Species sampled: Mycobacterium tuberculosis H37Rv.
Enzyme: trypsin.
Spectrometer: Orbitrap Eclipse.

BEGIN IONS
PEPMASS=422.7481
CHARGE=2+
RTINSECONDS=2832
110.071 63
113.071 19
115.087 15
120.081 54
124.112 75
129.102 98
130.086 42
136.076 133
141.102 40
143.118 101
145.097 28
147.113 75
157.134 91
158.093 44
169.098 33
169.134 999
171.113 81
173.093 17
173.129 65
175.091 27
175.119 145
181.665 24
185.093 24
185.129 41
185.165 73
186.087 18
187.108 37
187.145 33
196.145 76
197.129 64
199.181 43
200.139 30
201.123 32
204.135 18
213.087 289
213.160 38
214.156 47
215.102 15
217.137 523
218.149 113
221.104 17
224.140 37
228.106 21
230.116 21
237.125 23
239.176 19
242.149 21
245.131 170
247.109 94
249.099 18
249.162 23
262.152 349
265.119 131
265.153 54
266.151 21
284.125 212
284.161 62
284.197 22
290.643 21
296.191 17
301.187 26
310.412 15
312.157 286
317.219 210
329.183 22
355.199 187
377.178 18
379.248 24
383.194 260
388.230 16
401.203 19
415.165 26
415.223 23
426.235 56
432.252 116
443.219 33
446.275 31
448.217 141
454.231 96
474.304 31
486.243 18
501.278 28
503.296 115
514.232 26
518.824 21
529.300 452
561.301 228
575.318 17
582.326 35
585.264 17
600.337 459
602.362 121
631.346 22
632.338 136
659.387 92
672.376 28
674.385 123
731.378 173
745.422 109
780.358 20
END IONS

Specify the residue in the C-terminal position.
Arginine, R.

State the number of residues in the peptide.
Length: 8 residues.

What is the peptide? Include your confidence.
VAILADSR
Assignment confidence: probable

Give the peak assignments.
a2 = 143.118, y1-NH3 = 158.093, b2 = 171.113, y1 = 175.119, y2 = 262.152, b3 = 284.197, y6-NH3²⁺ = 329.183, y3 = 377.178, y4 = 448.217, y5 = 561.301, y6 = 674.385, y7 = 745.422
Probably co-isolated: LMAPDVAK [z=2] - y1 = 147.113, y2 = 218.149, b2 = 245.131, y3 = 317.219, y5 = 529.300, y6 = 600.337, y7 = 731.378